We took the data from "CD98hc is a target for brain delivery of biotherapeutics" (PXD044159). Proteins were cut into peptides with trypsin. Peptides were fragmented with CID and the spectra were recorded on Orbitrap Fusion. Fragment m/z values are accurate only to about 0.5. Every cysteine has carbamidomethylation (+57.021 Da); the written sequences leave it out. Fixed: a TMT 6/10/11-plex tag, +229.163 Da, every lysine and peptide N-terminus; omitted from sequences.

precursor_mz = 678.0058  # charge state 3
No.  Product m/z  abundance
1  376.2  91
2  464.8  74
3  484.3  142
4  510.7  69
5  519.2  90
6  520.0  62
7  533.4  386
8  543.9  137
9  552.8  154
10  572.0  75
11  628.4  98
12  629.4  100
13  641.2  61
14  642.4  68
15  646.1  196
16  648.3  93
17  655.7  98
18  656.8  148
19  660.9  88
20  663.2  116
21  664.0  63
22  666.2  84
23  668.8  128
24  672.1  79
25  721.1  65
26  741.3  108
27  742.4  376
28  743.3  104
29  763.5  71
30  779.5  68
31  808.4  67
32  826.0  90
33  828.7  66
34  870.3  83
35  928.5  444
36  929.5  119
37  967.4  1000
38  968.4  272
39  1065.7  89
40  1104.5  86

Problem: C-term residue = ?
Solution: It is arginine (R).

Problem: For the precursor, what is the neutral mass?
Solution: With 1.00728 as the proton mass, (m/z − 1.00728) × 3 = 2030.996 Da.

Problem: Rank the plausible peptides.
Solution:
* ALNTLWHPECFVCR (very strong)

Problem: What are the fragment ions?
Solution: b6²⁺ at 464.8, y7²⁺ at 484.3, b7²⁺ at 533.4, y8-H2O²⁺ at 543.9, y8²⁺ at 552.8, b4 at 629.4, y9²⁺ or b9²⁺ at 646.1, prec-H2O³⁺ at 672.1, y5 at 741.3, b5 at 742.4, b5+i at 743.3, y6 at 870.3, b6 at 928.5, y7 at 967.4, y7+i at 968.4, b7 at 1065.7, y8 at 1104.5